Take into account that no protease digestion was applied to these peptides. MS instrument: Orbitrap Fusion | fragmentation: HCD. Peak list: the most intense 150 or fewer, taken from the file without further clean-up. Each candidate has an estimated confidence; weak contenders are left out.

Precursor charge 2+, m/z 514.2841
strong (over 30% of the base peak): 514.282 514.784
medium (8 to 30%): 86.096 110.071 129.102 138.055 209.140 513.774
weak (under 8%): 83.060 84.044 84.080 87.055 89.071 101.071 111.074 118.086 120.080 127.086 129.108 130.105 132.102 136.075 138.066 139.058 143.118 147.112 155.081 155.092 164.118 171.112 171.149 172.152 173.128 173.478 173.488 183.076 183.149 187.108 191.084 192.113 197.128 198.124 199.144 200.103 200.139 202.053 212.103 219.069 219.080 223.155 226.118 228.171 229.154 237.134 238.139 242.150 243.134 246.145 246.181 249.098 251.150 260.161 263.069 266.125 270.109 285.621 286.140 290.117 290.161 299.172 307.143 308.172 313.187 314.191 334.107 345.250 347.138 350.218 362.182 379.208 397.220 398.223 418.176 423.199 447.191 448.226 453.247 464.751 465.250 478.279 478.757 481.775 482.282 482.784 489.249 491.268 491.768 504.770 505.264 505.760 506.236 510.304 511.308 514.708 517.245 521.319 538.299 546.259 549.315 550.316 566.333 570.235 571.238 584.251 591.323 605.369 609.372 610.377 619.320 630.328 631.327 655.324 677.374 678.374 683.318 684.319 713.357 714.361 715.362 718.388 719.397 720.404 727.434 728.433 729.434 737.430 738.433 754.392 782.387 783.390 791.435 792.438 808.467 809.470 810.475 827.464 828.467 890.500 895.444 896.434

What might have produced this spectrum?
  HVADM[Oxidation]LVKV, probability 99%

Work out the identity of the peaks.
514.282 precursor++, 514.784 precursor++ 13C, 110.071 immonium H, 209.140 a2+, 86.096 immonium L/I, 84.080 immonium K-NH3, 237.134 b2+, 246.181 y2+, 683.318 b6+, 782.387 b7+, 791.435 y7+, 423.199 b4+, 482.282 precursor-CH4SO++, 570.235 b5+, 718.388 b7-CH4SO+, 334.107 ADM[Oxidation] internal, 619.320 b6-CH4SO+, 727.434 y7-CH4SO+, 655.324 a6+, 728.433 y7-CH4SO+ 13C, 792.438 y7+ 13C, 506.236 b5-CH4SO+, 783.390 b7+ 13C, 229.154 y2-NH3+, 290.161 b3-H2O+, 482.784 precursor-CH4SO++ 13C, 890.500 y8+, 754.392 a7+, 447.191 ADM[Oxidation]L internal, 684.319 b6+ 13C, 285.621 b5++, 228.171 y2-H2O+, 729.434 y7-CH4SO+ 13C2, 571.238 b5+ 13C, 345.250 y3+, 118.086 y1+, 111.074 immonium H 13C, 212.103 b4++, 308.172 b3+, 719.397 b7-CH4SO+ 13C, 605.369 y5+, 238.139 b2+ 13C, 286.140 VAD internal
Further peaks fit a co-eluting peptide: AM[Oxidation]AQVLHQI/2 at m/z 513.77, with 132.102 y1+, 219.080 b2+, 260.161 y2+, 290.117 b3+, 397.220 y3+, 418.176 b4+, 510.304 y4+, 517.245 b5+, 609.372 y5+, 630.328 b6+, 737.430 y6+, 808.467 y7+, 895.444 b8+